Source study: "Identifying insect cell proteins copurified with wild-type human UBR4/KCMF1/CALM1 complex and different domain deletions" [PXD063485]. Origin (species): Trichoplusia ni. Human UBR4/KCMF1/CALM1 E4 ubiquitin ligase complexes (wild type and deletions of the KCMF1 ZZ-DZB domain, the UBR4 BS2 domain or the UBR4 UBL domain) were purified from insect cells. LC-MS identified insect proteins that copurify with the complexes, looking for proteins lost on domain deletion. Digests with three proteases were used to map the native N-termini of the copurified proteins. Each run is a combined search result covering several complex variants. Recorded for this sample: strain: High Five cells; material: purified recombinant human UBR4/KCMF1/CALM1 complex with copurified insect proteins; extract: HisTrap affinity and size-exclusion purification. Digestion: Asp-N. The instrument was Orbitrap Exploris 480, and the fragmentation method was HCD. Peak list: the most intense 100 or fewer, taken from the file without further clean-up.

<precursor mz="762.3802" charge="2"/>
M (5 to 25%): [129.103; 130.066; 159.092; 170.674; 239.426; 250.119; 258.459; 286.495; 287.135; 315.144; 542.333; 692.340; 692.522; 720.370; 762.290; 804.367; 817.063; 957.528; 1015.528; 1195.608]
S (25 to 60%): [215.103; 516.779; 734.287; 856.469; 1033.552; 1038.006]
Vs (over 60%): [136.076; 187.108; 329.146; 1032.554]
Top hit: DVNYPSKTKWQTG 90%
Calculated monoisotopic mass: 1522.7416 Da | Mass error: +2.8 ppm | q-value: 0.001 | Source protein: Titin isoform X1 (LOC113495447, A0A7E5VNR1) | Organism: Trichoplusia ni | Order taken from the database: D1-V2, P5-K7, T8-G13
Assignments:
imm. Y 136.076
imm. W 159.092
a2+ 187.108
b2+ 215.103
y3-H2O+ 287.135
internal WQ 315.144
b3+ 329.146
y9++ 516.779
internal PSKTK 542.333
y6+ 720.370
b9-H2O+ 1015.528
y9+ 1032.554
y9+ M+1 1033.552
y10+ 1195.608